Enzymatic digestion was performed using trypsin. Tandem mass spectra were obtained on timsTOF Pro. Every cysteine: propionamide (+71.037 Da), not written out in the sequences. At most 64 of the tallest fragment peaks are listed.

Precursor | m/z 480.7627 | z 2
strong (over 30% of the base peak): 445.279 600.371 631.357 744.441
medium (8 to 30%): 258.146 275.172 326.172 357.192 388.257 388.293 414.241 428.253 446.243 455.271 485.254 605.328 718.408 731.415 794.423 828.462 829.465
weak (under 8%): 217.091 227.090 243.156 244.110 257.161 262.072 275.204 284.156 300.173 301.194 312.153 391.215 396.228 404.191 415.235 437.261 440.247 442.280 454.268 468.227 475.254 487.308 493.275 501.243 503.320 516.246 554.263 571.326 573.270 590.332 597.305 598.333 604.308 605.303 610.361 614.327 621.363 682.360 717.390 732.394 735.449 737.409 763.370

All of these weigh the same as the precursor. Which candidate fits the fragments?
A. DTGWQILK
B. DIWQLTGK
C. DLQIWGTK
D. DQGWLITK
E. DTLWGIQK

E.

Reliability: 99%
Fragment ions:
* 631.357 = y5
* 445.279 = y4
* 744.441 = y6
* 828.462 = y7-NH3
* 388.257 = y3
* 357.192 = internal LWG
* 485.254 = internal WGIQ
* 275.172 = y2
* 414.241 = y7-H2O 2+
* 428.253 = y4-NH3
* 258.146 = y2-NH3
* 257.161 = y2-H2O
* 614.327 = y5-NH3
* 312.153 = b3-H2O
* 573.270 = b5
* 244.110 = internal WG
* 300.173 = internal LW
* 516.246 = b4